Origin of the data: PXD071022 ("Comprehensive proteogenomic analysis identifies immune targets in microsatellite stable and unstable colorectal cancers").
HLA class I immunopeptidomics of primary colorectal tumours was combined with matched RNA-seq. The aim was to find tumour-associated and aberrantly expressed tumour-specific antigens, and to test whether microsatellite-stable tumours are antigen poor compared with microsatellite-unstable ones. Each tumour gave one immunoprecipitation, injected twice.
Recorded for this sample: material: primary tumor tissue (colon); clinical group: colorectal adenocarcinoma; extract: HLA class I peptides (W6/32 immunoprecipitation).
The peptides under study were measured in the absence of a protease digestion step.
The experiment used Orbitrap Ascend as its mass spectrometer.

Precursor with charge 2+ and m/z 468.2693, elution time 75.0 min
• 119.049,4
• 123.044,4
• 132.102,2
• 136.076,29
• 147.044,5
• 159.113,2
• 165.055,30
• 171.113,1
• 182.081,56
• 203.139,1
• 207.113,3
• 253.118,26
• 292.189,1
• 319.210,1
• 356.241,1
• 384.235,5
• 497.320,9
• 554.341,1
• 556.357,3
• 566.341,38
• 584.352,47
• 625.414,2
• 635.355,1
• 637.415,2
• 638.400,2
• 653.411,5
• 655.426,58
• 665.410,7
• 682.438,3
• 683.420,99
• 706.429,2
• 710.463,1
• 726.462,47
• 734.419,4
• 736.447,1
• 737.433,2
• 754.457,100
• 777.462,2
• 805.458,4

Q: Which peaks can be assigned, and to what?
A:
* 754.457 = b7
* 683.420 = b6
* 655.426 = a6
* 182.081 = y1
* 726.462 = a7
* 584.352 = b5
* 566.341 = b5-H2O
* 136.076 = immonium Y
* 253.118 = y2
* 497.320 = b4
* 665.410 = b6-H2O
* 384.235 = b3
* 556.357 = a5
* 737.433 = b7-NH3
* 356.241 = a3
* 736.447 = b7-H2O
* 171.113 = VA internal

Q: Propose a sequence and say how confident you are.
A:
1. RNLLSVAY (confidence 0.99)

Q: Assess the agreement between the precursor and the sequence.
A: The calculated m/z comes out at 468.2691, for an error of +0.5 ppm.

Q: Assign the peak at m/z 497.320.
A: That's b4 at m/z 497.320, in other words the first 4 residues (RNLL), charge 1+.

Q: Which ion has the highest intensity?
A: The ion b7 gives the peak at m/z 754.457; it corresponds to the first 7 residues (RNLLSVA), charge 1+.